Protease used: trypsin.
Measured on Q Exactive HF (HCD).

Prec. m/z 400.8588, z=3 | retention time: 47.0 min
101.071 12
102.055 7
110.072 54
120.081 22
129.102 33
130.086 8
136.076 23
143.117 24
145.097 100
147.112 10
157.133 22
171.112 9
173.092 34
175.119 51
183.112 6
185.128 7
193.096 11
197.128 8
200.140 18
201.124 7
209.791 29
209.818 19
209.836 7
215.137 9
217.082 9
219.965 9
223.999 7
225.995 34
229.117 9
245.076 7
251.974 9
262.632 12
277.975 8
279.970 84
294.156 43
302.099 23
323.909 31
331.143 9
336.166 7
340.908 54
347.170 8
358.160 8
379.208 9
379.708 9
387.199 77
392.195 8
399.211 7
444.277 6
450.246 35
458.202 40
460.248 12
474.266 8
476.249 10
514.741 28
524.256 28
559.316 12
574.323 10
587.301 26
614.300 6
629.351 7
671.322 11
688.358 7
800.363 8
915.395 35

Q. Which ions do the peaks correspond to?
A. imm E 102.055 | imm H 110.072 | imm F 120.081 | a2 145.097 | b2 173.092 | y1 175.119 | y4(2+) 262.632 | y5(2+) 336.166 | internal IDE 358.160 | y3 387.199 | y7(2+) 458.202 | y8(2+) 514.741 | y4 524.256 | y5 671.322 | y6 800.363 | y7 915.395

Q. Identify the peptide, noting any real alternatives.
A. TAIDEFHPDR
Posterior probability: 99%